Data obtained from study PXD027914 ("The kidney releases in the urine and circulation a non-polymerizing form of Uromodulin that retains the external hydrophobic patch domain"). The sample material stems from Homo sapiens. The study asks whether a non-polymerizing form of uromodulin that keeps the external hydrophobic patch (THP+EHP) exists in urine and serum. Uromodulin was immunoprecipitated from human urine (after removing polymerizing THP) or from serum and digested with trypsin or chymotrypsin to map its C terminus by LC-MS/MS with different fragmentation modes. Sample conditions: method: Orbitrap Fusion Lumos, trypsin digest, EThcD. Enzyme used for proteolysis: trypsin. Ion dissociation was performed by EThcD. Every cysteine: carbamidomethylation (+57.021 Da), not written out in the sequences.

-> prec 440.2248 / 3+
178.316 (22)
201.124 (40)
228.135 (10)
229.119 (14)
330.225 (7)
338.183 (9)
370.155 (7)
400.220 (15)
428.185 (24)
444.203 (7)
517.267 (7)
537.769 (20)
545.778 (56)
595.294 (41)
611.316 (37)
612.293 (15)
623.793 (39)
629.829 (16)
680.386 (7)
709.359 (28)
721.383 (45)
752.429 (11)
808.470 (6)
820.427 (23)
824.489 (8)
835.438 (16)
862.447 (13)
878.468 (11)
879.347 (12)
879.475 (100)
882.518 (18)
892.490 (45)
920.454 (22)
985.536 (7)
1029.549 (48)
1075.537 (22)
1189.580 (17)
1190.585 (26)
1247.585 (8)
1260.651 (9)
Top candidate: DLGPNPIPAHCK - 99%
Modifications: only the fixed ones; Molecular formula: C57H91N17O17S; Cleavages seen: 8 of 11; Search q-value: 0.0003; Measured neutral mass: 1317.653 Da; Residues whose order the peaks leave open: D1-L2, N5-P6, P8-A9
Fragment ions: y3 444.203, y5 612.293, y9^2+ 517.267, y10^2+ 545.778, z3 428.185, z6 709.359, z8 920.454, z10^2+ 537.769, b2 229.119, c4 400.220, c6 611.316, c9 892.490, c10 1029.549, c11 1189.580, c11^2+ 595.294, z10+H 1075.537, a2 201.124